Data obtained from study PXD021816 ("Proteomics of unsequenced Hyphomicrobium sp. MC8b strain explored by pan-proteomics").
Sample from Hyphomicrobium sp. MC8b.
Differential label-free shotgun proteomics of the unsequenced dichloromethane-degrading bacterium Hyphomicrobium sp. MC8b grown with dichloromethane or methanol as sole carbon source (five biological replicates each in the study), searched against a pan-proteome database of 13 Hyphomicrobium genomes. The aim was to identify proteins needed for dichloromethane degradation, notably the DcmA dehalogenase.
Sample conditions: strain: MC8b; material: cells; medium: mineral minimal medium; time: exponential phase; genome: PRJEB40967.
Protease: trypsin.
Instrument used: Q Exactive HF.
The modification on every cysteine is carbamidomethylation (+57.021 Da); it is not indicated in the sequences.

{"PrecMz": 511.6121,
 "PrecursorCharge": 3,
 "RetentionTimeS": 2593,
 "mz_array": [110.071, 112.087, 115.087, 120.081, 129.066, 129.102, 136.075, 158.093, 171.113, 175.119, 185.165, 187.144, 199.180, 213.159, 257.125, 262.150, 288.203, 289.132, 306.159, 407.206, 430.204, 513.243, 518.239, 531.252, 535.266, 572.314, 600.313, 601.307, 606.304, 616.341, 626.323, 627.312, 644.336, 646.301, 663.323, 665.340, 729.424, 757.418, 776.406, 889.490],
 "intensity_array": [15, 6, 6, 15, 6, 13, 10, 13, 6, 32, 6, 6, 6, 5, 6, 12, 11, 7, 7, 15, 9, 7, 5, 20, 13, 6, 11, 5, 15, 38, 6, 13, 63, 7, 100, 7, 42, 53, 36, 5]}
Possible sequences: {"GRSETLLLGAQTMR": "confident"}
Modified residues: none | Chemical formula: C63H113N21O21S | Mass error: +0.3 ppm | Order taken from the database: G1-E4
Annotated peaks: 175.119: y1, 306.159: y2, 407.206: y3, 535.266: y4, 606.304: y5, 663.323: y6, 776.406: y7, 889.490: y8, 430.204: b4, 531.252: b5, 644.336: b6, 757.418: b7, 158.093: y1-NH3, 289.132: y2-NH3, 518.239: y4-NH3, 646.301: y6-NH3, 513.243: b5-H2O, 257.125: b5-H2O^2, 626.323: b6-H2O, 627.312: b6-NH3, 616.341: a6, 729.424: a7, 129.066: int GA, 171.113: int LG, 112.087: Imm-R-NH3